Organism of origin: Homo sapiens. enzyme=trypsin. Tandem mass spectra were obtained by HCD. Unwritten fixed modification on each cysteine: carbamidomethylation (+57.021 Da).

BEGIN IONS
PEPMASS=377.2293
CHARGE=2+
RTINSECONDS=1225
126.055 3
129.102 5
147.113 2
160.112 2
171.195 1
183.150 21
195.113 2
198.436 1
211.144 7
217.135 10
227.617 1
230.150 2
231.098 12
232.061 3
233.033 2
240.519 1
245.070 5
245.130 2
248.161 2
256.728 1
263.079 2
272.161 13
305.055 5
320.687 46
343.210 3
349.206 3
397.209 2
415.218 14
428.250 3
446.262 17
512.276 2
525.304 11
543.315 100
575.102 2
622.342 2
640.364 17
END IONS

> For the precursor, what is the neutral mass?
The calculation (m/z − 1.00728) × 2 returns 752.444 Da.

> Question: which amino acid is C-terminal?
It is lysine (K).

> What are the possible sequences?
1. LPPPTTK (confidence 99%)

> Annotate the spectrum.
147.113 y1 | 248.161 y2 | 349.206 y3 | 446.262 y4 | 543.315 y5 | 272.161 y5 2+ | 640.364 y6 | 320.687 y6 2+ | 211.144 b2 | 129.102 y1-H2O | 230.150 y2-H2O | 428.250 y4-H2O | 525.304 y5-H2O | 183.150 a2 | 195.113 int. PP | 397.209 int. PPTT

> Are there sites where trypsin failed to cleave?
It has none.

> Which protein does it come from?
Polyunsaturated fatty acid lipoxygenase ALOX15 (ALOX15, P16050), residues 563 to 569.

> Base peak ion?
The peak at m/z 543.315 comes from y5, that is, the last 5 residues (PPTTK), charge 1+.